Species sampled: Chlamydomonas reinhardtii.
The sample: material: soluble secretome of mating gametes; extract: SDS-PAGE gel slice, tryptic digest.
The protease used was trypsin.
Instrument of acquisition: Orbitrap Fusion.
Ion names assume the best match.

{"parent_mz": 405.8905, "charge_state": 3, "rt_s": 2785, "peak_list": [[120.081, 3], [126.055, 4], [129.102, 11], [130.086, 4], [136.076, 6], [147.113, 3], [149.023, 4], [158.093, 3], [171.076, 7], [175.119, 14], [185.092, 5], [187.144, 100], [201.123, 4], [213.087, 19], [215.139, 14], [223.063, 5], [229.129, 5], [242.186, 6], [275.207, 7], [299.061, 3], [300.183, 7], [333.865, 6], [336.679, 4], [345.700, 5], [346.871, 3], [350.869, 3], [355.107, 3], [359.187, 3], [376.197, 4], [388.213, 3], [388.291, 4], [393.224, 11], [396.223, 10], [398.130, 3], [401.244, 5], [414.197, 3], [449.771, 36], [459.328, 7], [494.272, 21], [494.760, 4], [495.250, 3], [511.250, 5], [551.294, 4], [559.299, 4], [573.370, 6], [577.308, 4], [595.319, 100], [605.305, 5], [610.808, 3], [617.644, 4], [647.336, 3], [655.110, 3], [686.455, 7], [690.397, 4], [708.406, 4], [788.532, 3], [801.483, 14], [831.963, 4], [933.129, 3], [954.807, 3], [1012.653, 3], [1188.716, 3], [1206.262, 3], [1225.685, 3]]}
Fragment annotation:
147.11	y1 +K
275.21	y2 +K
388.29	y3 +L
459.33	y4 +A
573.37	y5 +N
686.46	y6 +I
801.48	y7 +D
401.24	y7 2+
449.77	y8 2+ +P
300.18	y8 3+
333.87	y9 3+ +T
129.10	y1-H2O
130.09	y1-NH3
Plausible peptides:
* ESTPDINALKK: 99%
Mods: none
Formula: C52H90N14O19
Monoisotopic mass: 1214.6507 Da
Precursor mass error: -0.8 ppm
Share of listed intensity explained: 21%
Backbone bonds with an ion: 9 of 10
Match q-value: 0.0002
Organism: Chlamydomonas reinhardtii
Precursor neutral mass: 1214.650 Da